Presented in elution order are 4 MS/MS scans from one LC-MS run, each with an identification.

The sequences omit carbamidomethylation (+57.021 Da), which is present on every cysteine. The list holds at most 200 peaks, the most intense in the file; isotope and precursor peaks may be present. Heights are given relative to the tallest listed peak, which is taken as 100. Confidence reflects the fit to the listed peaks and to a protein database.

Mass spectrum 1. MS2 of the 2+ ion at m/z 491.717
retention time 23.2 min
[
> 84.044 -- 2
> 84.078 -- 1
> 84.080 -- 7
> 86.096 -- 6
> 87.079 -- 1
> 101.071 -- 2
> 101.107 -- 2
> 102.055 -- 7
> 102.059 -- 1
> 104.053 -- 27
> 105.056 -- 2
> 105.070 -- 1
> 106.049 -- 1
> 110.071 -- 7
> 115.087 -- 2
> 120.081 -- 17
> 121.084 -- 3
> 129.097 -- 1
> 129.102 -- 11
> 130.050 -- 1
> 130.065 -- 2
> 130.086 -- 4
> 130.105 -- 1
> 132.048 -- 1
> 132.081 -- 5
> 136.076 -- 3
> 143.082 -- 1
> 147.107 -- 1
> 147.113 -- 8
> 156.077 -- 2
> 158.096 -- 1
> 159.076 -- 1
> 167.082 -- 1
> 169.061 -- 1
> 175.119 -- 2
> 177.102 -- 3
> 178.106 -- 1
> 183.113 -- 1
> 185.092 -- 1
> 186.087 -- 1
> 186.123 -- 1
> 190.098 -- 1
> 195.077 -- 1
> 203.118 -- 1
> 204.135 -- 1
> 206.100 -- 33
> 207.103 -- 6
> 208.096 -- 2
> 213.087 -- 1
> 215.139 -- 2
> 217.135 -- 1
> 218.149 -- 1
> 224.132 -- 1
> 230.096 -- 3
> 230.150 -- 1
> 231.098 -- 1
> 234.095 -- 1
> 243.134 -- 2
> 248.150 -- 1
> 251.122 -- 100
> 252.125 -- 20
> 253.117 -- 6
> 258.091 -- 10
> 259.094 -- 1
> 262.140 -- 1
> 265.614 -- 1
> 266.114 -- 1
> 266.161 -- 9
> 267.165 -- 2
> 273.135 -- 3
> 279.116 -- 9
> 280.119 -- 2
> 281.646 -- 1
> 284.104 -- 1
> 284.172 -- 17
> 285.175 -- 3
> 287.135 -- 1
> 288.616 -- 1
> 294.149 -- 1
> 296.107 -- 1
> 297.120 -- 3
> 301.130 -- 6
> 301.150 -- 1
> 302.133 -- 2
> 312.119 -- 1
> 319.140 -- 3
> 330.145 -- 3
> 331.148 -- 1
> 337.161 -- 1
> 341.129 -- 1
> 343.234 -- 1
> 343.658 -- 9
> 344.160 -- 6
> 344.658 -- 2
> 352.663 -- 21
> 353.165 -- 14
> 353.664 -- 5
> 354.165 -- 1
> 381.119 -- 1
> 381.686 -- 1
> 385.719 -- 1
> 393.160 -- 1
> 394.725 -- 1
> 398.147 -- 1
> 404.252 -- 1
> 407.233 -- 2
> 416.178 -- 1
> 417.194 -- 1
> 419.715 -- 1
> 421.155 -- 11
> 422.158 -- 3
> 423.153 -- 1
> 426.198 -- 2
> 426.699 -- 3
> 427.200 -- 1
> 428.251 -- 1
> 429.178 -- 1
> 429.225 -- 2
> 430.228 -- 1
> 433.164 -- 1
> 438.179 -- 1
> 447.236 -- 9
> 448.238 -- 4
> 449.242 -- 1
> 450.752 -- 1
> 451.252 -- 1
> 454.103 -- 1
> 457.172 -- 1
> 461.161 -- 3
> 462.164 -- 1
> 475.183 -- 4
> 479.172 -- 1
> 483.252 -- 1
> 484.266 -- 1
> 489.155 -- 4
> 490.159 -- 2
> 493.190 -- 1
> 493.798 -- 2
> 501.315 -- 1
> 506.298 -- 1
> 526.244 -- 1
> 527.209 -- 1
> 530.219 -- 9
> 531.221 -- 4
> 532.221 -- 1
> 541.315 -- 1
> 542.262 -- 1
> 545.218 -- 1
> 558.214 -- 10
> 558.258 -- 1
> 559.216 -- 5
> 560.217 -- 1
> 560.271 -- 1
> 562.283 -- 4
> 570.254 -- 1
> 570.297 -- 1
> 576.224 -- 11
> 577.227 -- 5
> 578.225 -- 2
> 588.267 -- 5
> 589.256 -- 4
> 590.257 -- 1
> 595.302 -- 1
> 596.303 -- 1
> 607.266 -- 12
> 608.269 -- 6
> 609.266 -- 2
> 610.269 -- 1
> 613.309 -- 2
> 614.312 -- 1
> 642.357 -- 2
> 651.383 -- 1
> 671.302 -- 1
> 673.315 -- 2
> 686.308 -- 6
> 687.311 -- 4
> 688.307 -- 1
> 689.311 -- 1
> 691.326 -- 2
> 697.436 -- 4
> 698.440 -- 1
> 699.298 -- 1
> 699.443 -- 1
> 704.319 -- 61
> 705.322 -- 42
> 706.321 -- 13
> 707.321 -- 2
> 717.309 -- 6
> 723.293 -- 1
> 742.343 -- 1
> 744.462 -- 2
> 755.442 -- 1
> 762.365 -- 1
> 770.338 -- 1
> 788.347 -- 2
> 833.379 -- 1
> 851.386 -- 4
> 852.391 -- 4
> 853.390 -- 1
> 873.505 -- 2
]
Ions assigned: {"147.113": "y1+ +K", "284.172": "y2+ +H", "447.236": "y3+ +Y", "607.266": "y4+ +C", "704.319": "y5+ +P", "352.663": "y5++", "851.386": "y6+ +F", "426.198": "y6++", "279.116": "b2+ +MF", "129.102": "y1-H2O+", "130.086": "y1-NH3+", "266.161": "y2-H2O+", "429.225": "y3-H2O+", "589.256": "y4-H2O+", "251.122": "a2+", "230.096": "PC-CO internal", "258.091": "PC internal", "273.135": "YH-CO internal", "301.130": "YH internal", "421.155": "PCY internal", "461.161": "CYH internal", "558.214": "PCYH internal", "84.080": "imm. K-NH3", "101.107": "imm. K", "104.053": "imm. M", "110.071": "imm. H", "120.081": "imm. F", "136.076": "imm. Y", "105.056": "imm. M M+1", "121.084": "imm. F M+1", "231.098": "PC-CO internal M+1", "252.125": "a2+ M+1", "259.094": "PC internal M+1", "267.165": "y2-H2O+ M+1", "280.119": "b2+ M+1", "285.175": "y2+ M+1", "302.133": "YH internal M+1", "353.165": "y5++ M+1", "353.664": "y5++ M+2", "354.165": "y5++ M+3", "422.158": "PCY internal M+1", "430.228": "y3-H2O+ M+1", "448.238": "y3+ M+1", "449.242": "y3+ M+2", "462.164": "CYH internal M+1", "559.216": "PCYH internal M+1", "560.217": "PCYH internal M+2", "590.257": "y4-H2O+ M+1", "608.269": "y4+ M+1", "609.266": "y4+ M+2", "610.269": "y4+ M+3", "705.322": "y5+ M+1", "706.321": "y5+ M+2", "707.321": "y5+ M+3", "852.391": "y6+ M+1", "853.390": "y6+ M+2"}
Best hit: MFPCYHK
Confidence in the match: 99%
Formula: C45H63N11O10S2 | Calculated mass: 981.4201 Da

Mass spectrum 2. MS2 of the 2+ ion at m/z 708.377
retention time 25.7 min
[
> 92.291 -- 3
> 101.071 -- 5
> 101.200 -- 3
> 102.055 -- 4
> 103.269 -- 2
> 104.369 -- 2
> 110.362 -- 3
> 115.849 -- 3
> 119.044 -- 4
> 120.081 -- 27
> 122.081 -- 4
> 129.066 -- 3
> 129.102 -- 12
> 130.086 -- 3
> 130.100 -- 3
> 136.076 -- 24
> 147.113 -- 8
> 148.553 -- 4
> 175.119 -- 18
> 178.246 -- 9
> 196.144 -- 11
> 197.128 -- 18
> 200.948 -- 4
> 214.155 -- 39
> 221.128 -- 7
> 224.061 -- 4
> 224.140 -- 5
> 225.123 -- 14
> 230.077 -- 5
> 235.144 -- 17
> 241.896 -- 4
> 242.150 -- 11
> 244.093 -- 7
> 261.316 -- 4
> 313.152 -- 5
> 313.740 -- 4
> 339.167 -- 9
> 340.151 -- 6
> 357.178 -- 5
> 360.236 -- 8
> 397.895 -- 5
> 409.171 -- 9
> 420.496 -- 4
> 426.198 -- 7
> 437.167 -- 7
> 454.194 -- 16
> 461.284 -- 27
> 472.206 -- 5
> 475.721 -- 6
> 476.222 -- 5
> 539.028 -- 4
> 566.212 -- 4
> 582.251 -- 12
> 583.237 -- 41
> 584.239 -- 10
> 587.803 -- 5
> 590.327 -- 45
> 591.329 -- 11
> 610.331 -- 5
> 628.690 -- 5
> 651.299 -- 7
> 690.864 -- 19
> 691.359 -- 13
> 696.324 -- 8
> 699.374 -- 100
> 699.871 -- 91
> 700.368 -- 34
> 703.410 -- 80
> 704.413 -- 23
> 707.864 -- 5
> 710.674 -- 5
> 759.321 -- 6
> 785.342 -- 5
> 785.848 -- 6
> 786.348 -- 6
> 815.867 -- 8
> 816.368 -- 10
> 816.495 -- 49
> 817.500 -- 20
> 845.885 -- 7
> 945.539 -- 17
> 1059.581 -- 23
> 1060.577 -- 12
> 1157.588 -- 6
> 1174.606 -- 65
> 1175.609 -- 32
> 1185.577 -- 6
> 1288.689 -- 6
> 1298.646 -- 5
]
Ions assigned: {"175.119": "y1+ +R", "360.236": "y3+ +GK", "461.284": "y4+ +T", "590.327": "y5+ +E", "703.410": "y6+ +I", "816.495": "y7+ +I", "945.539": "y8+ +E", "1059.581": "y9+ +N", "1174.606": "y10+ +D", "587.803": "y10++", "242.150": "b2+ +QL", "357.178": "b3+ +D", "1157.588": "y10-NH3+", "224.140": "b2-H2O+", "225.123": "b2-NH3+", "339.167": "b3-H2O+", "340.151": "b3-NH3+", "454.194": "b4-NH3+", "582.251": "b5-H2O+", "583.237": "b5-NH3+", "696.324": "b6-NH3+", "101.071": "a1+", "214.155": "a2+", "699.374": "precursor-H2O++", "230.077": "DN internal", "244.093": "NE internal", "472.206": "LDNE internal", "102.055": "imm. E", "584.239": "b5-NH3+ M+1", "591.329": "y5+ M+1", "699.871": "precursor-H2O++ M+1", "700.368": "precursor-H2O++ M+2", "704.413": "y6+ M+1", "817.500": "y7+ M+1", "1060.577": "y9+ M+1", "1175.609": "y10+ M+1"}
Best hit: QLDNEIIETGKR
Confidence in the match: 99%
Formula: C59H102N18O22 | Calculated mass: 1414.7416 Da | Organism: Prevotella intermedia

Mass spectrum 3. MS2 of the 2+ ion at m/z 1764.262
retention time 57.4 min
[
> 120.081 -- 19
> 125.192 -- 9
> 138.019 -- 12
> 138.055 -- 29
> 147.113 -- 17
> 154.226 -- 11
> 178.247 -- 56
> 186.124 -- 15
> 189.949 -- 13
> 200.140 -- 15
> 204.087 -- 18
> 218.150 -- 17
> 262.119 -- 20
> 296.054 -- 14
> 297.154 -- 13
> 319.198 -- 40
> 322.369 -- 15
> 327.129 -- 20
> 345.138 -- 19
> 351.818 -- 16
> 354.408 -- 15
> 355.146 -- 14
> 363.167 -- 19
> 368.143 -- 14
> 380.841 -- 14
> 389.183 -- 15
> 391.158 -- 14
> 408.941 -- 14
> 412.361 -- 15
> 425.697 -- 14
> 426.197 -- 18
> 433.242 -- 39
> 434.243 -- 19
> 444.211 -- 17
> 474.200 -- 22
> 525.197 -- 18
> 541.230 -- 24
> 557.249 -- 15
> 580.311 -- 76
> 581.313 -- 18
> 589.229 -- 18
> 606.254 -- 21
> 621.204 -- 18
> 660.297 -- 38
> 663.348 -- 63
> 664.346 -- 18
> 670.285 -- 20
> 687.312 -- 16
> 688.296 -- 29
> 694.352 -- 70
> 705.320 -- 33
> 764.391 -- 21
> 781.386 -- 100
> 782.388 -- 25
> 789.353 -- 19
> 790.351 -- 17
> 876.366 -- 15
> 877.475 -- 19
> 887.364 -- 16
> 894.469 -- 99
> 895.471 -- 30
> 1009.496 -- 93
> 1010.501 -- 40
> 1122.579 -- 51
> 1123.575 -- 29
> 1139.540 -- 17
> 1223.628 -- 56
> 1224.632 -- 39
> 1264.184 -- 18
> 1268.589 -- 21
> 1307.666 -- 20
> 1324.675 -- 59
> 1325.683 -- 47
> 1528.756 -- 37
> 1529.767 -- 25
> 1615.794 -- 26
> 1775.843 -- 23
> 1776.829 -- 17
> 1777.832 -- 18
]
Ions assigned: {"147.113": "y1+ +K", "218.150": "y2+ +A", "319.198": "y3+ +T", "433.242": "y4+ +N", "580.311": "y5+ +F", "694.352": "y6+ +N", "781.386": "y7+ +S", "894.469": "y8+ +L", "1009.496": "y9+ +D", "1122.579": "y10+ +L", "1223.628": "y11+ +T", "1324.675": "y12+ +T", "1528.756": "y14+ +GF", "1615.794": "y15+ +S", "1775.843": "y16+ +C", "262.119": "b2+ +FN", "363.167": "b3+ +T", "606.254": "b5+ +EN", "705.320": "b6+ +V", "200.140": "y2-H2O+", "474.200": "b4-H2O+", "589.229": "b5-NH3+", "687.312": "b6-H2O+", "688.296": "b6-NH3+", "444.211": "TENV internal", "120.081": "imm. F", "434.243": "y4+ M+1", "581.313": "y5+ M+1", "782.388": "y7+ M+1", "895.471": "y8+ M+1", "1010.501": "y9+ M+1", "1123.575": "y10+ M+1", "1224.632": "y11+ M+1", "1325.683": "y12+ M+1", "1529.767": "y14+ M+1"}
Best hit: FNTENVTDM(ox)GSMFNFCSGFTTLDLSNFNTAK picked at isotope +1
Confidence in the match: 90%
Formula: C152H224N38O53S3 | Calculated mass: 3525.5163 Da

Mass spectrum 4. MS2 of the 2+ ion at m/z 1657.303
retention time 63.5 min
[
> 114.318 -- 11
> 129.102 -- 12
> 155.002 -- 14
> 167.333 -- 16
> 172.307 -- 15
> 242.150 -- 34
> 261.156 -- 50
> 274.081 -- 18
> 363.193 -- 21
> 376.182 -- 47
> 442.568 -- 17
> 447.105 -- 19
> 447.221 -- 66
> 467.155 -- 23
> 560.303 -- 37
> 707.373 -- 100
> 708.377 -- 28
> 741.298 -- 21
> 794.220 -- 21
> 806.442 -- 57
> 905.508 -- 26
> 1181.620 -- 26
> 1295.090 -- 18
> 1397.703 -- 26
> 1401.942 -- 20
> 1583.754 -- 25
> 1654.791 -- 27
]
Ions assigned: {"261.156": "y2+ +NK", "376.182": "y3+ +D", "447.221": "y4+ +A", "560.303": "y5+ +L", "707.373": "y6+ +F", "806.442": "y7+ +V", "905.508": "y8+ +V", "1181.620": "y10+ +FE", "1397.703": "y12+ +SE", "242.150": "b2+ +LQ", "129.102": "y1-H2O+", "708.377": "y6+ M+1"}
Best hit: LQQGDGGSLEMTSLDLAEASEFEVVFLADNK
Confidence in the match: 90%
Formula: C143H225N35O53S | Calculated mass: 3312.5708 Da | Organism: Prevotella intermedia

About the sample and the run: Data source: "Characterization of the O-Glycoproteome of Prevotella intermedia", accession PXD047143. Sample organism: Prevotella intermedia ATCC 25611 = DSM 20706. Sample details: strain: ATCC 25611. Protease for the digest: trypsin. Mass spectrometer: Orbitrap Fusion Lumos.